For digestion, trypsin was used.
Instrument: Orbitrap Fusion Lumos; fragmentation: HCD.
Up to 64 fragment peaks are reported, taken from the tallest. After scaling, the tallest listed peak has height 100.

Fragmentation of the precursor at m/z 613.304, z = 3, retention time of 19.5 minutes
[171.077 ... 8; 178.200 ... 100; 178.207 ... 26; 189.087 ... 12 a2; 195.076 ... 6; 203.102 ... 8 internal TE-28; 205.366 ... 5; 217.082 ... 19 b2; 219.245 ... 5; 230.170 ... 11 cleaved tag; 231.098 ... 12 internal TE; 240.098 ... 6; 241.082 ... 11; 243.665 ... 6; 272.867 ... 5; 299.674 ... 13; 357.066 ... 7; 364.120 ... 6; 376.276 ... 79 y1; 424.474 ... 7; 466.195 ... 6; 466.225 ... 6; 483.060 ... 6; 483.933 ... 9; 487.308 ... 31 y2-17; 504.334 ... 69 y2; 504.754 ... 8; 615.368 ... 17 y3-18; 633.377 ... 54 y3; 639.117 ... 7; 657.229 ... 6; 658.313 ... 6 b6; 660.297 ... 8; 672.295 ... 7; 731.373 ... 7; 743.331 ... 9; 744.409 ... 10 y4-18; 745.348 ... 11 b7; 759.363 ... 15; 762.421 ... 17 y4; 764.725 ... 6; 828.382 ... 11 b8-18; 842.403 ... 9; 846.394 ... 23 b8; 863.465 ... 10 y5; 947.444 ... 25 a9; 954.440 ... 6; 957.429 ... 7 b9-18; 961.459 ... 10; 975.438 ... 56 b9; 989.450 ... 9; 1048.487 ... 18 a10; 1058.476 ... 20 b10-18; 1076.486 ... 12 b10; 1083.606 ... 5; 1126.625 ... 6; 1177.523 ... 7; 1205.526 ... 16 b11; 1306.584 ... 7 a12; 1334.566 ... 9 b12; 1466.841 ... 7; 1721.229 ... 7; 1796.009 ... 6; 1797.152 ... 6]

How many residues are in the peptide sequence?
14 residues long.

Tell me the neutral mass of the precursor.
Taking the proton mass 1.00728 off the m/z and then multiplying by 3 gives 1836.890 Da.

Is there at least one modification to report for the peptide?
Yes, as follows: a TMT 6/10/11-plex tag on K14.

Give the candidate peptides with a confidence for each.
TDVARDSTETEEQK(+229.16), confident, 99%

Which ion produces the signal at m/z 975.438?
Assignment for m/z 975.438: b9, i.e. the first 9 residues (TDVARDSTE), charge 1+.